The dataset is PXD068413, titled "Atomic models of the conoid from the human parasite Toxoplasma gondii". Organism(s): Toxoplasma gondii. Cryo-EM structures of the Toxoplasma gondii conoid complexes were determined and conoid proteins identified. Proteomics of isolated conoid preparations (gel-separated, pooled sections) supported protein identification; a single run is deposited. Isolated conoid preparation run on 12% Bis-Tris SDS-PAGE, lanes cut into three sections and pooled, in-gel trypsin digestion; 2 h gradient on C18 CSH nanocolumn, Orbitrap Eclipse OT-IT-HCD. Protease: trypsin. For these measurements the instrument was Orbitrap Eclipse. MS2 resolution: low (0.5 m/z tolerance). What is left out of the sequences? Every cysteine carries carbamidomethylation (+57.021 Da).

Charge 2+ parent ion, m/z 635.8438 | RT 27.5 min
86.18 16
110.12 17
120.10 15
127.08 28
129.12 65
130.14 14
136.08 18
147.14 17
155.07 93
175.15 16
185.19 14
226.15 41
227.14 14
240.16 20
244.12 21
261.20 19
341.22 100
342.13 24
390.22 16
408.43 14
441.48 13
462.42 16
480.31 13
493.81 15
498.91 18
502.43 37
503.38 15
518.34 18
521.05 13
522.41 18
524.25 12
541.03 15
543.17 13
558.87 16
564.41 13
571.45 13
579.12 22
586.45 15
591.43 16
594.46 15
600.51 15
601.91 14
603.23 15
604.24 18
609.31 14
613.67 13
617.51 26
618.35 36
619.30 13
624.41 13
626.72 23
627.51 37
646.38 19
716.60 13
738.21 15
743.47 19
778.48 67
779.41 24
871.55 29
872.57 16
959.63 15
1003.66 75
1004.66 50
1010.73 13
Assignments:
86.18,imm L/I
120.10,imm F
127.08,a2
155.07,b2
240.16,a3
244.12,y2-NH3
261.20,y2
341.22,y6(2+)
502.43,y9(2+)
558.87,y10(2+)
778.48,y7
779.41,y7+i
1003.66,y9
1004.66,y9+i
1010.73,b10
Sequences that fit:
1. GPIPKPFTGDKN (fairly confident, 90%)
Mass error: +1.0 ppm
Share of listed intensity explained: 40%
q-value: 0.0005
Source protein: Uncharacterized protein (TGME49_289540, S8EZZ7)
Position in protein: 926-937